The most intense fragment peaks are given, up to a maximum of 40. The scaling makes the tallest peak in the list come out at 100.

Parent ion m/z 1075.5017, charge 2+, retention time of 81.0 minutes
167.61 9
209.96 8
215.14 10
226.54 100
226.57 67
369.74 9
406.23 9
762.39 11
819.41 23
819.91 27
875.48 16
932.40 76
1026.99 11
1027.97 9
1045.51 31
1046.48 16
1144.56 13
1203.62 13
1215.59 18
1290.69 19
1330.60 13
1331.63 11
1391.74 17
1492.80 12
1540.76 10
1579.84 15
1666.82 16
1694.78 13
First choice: EDPNGPPLDAVLPC[Carbamidomethyl]EQGWR, fairly confident
Calculated mass: 2148.9899 Da; Precursor neutral mass: 2148.989 Da
Fragment assignments: y14 2+ (819.41), y14 2+ iso1 (819.91), y7 (932.40), y8 (1045.51), y9 (1144.56), y10 (1215.59), y11 (1330.60), y13 (1540.76)

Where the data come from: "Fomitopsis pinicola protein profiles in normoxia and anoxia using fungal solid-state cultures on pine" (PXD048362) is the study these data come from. This one is from Fomitopsis pinicola. Cleavage enzyme: trypsin. Run on Orbitrap Exploris 480.